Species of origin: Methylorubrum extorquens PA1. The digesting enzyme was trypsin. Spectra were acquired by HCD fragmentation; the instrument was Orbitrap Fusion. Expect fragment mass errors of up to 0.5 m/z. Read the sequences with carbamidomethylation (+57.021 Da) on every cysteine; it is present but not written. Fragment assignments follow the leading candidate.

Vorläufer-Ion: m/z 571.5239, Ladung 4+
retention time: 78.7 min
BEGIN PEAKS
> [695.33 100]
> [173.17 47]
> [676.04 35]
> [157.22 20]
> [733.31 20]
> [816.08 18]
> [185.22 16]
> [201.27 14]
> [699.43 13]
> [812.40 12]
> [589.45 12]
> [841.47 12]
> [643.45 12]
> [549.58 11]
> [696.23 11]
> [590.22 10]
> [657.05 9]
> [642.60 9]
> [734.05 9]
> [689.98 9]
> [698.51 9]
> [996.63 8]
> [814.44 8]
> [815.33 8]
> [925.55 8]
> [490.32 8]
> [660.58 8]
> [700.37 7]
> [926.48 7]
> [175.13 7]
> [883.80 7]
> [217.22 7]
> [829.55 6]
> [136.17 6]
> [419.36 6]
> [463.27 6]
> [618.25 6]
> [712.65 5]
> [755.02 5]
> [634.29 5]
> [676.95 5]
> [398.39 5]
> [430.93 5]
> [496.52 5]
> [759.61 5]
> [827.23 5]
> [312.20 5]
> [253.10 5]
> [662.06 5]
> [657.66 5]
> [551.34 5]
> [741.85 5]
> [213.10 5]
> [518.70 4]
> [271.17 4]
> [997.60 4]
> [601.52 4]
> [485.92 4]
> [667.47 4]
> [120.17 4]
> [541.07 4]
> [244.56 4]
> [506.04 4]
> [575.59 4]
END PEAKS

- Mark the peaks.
  175.13 y1+ +R, 419.36 y3+ +ML, 490.32 y4+ +A, 676.04 y11++, 733.31 y12++ +D, 589.45 y14+++ +HY, 695.33 y17+++ +DSD, 201.27 b2+ +SI, 759.61 b13++, 157.22 y1-H2O+, 271.17 y2-NH3+, 173.17 a2+, 136.17 Y immonium

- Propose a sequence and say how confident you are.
  SIDSDHYDERLEGYLAMLR - 98%

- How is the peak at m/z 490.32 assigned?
  It is y4+ at m/z 490.32: the last 4 residues (AMLR), charge 1+.

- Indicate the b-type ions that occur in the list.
  b2 and b13.

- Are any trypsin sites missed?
  1 found, after R10.